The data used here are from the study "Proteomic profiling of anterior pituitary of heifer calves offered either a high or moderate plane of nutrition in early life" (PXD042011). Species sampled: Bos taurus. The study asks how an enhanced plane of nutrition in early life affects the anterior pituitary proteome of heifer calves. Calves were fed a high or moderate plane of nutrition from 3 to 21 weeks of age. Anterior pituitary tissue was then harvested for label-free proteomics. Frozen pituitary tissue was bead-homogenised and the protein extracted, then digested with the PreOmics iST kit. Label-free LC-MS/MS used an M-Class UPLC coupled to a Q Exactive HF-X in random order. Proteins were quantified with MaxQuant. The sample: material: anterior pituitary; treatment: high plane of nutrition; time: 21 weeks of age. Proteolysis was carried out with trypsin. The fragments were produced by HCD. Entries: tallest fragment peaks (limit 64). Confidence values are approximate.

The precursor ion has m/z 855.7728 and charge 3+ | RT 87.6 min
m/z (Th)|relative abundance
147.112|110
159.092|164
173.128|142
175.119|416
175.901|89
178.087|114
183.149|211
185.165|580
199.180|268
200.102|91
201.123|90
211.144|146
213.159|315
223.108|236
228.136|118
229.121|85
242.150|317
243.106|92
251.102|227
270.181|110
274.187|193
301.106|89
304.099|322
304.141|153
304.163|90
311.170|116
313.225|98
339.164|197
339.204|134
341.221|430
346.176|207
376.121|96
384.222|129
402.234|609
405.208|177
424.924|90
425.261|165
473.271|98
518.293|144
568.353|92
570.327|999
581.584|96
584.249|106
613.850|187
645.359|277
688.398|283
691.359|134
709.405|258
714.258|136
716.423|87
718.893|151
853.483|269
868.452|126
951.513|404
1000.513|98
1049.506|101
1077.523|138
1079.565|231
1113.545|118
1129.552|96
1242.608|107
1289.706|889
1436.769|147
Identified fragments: 159.092 imm. W, 175.119 y1, 185.165 a2, 213.159 b2, 228.136 int(AGV), 313.225 a3, 339.204 int(PLQ), 341.221 b3, 425.261 y3, 568.353 b6, 645.359 y12++, 709.405 y6, 718.893 y13++, 951.513 y9, 1077.523 y19++, 1079.565 y10, 1129.552 b10, 1289.706 y12, 1436.769 y13
Ranking:
* VLQAGVMDEWFPLQGGQGQVHLR (99%)
Mods: none | Precursor mass error: +0.3 ppm | Share of listed intensity explained: 39% | Cleavages seen: 11 of 22 | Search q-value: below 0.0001 | Taxon: Bos taurus